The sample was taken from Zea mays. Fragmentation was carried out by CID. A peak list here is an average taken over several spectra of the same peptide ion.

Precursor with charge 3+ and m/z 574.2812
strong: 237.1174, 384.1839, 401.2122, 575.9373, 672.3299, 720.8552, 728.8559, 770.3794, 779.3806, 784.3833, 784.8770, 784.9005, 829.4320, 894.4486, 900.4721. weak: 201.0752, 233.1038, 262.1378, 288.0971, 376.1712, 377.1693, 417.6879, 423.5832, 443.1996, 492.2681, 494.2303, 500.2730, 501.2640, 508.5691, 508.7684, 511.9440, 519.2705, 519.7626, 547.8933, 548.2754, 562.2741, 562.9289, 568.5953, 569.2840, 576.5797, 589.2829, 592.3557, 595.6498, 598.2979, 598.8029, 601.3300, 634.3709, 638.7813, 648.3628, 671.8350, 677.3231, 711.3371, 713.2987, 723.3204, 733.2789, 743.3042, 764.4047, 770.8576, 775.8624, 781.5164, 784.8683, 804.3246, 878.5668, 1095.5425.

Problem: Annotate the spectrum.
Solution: 401.21: y3, 500.27: y4, 601.33: y5, 829.43: y7, 900.47: y8, 519.27: y9++, 598.30: y11++, 671.84: y12++, 728.86: y13++, 779.38: y14++, 384.18: y3-NH3, 770.38: y14-H2O++, 770.86: y14-NH3++, 804.32: b7-NH3, 237.12: a2, 568.60: p-NH3+++, 443.20: int. FTGH, 598.80: y11++ iso1

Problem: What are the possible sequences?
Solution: YTNFTGHADLTVPER [99%]

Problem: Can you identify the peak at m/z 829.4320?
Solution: m/z 829.4320, ion y7, the last 7 residues (DLTVPER), charge 1+.